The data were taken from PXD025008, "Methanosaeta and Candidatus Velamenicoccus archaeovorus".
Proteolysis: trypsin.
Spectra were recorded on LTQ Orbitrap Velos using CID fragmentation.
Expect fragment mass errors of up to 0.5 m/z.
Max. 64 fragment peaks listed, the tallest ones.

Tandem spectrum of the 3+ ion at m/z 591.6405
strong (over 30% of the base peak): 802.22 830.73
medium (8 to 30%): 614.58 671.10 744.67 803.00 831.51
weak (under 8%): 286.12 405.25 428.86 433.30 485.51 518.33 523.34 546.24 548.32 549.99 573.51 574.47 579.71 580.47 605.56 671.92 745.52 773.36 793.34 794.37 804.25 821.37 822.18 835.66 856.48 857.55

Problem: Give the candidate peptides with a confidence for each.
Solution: LGDFIEEIGFETFKK (prob. 99%)

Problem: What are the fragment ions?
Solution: y7 = 856.48 | y8++ = 485.51 | y9++ = 549.99 | y10++ = 614.58 | y11++ = 671.10 | y12++ = 744.67 | y13++ = 802.22 | y14++ = 830.73 | b3 = 286.12 | y14-H2O++ = 821.37 | y7 iso1 = 857.55

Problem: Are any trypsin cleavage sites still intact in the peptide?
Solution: Yes; the enzyme missed 1, after K14.